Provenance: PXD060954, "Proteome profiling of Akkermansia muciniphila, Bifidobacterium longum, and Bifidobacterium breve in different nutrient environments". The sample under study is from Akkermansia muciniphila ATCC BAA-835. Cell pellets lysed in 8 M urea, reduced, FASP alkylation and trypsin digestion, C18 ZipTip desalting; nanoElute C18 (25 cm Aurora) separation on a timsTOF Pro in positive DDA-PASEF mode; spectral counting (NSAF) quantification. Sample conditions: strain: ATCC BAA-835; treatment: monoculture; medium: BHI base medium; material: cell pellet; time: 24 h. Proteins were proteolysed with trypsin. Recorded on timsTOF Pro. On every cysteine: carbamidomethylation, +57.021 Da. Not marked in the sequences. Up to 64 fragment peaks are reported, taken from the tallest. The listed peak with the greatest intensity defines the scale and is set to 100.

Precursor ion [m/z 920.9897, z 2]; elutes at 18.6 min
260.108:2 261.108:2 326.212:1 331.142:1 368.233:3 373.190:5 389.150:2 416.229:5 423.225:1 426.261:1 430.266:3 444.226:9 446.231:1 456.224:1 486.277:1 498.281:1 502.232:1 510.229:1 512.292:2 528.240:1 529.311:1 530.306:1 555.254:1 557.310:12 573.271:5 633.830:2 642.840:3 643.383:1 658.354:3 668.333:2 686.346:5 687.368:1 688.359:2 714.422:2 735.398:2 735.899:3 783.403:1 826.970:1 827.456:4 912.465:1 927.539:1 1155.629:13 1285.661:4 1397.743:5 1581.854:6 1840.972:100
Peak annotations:
430.27  y4
643.38  y6 +GR
714.42  y7 +A
927.54  y9 +VN
1155.63  y11 +PM
642.84  y12 2+ +E
1397.74  y13 +I
1581.85  y15 +LA
826.97  y16 2+ +A
260.11  b3 +GMA
373.19  b4 +L
444.23  b5 +A
557.31  b6 +I
686.35  b7 +E
783.40  b8 +P
633.83  y12-H2O 2+
668.33  b7-H2O
416.23  a5
529.31  a6
658.35  a7
912.47  p-NH3 2+
1840.97  p
What it could be:
- GMALAIEPMVNAGRPSVK - high
PTMs: none
Elemental formula: C79H137N23O23S2
Calculated monoisotopic mass: 1839.9699 Da
Backbone bonds with an ion: 11 of 17
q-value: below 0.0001
Protein: Methionine aminopeptidase (map, B2UQN2)
Location: 198-215
Organism: Akkermansia muciniphila
Neutral mass: 1839.965 Da
Order taken from the database: G1-M2, V10-N11, G13-R14, P15-K18